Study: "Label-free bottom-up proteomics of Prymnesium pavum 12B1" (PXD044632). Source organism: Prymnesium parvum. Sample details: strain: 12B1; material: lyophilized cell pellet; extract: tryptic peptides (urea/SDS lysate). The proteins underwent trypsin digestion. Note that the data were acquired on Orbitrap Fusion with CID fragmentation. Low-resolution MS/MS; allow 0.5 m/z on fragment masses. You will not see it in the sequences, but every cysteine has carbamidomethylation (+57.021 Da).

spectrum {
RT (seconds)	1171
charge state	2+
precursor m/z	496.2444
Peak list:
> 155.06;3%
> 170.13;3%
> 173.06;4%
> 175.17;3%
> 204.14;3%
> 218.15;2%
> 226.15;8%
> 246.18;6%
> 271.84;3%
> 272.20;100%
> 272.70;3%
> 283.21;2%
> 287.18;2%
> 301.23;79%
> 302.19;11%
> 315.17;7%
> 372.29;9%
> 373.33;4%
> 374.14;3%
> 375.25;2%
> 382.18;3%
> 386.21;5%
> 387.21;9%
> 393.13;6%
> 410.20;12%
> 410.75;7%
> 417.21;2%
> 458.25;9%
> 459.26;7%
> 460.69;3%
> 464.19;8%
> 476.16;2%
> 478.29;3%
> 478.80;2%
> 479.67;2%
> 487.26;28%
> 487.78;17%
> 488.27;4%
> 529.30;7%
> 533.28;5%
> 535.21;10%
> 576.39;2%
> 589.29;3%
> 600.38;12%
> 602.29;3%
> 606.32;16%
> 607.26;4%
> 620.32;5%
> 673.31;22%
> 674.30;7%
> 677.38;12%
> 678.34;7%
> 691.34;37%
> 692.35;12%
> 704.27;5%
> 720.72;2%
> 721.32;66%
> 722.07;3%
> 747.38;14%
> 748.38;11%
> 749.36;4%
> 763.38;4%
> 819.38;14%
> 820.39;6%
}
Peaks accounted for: 204.14 -> y2 | 301.23 -> y3 | 372.29 -> y4 | 606.32 -> y6 | 677.38 -> y7 | 748.38 -> y8 | 819.38 -> y9 | 410.20 -> y9++ | 173.06 -> b2 | 315.17 -> b4 | 386.21 -> b5 | 533.28 -> b6 | 620.32 -> b7 | 691.34 -> b8 | 283.21 -> y3-H2O | 589.29 -> y6-NH3 | 155.06 -> b2-H2O | 226.15 -> b3-H2O | 602.29 -> b7-H2O | 673.31 -> b8-H2O | 287.18 -> a4 | 487.26 -> precursor-H2O++ | 607.26 -> y6 iso1 | 674.30 -> b8-H2O iso1 | 678.34 -> y7 iso1 | 692.35 -> b8 iso1 | 749.36 -> y8 iso1 | 820.39 -> y9 iso1
Putative IDs: {"ATAAAM[Oxidation]SAPGK": "99%"}
Modified residues: oxidation on M6
Chemical formula: C40H70N12O15S
Theoretical neutral mass: 990.4804 Da
Precursor error: -6.2 ppm
Share of listed intensity explained: 49%
Organism: Prymnesium parvum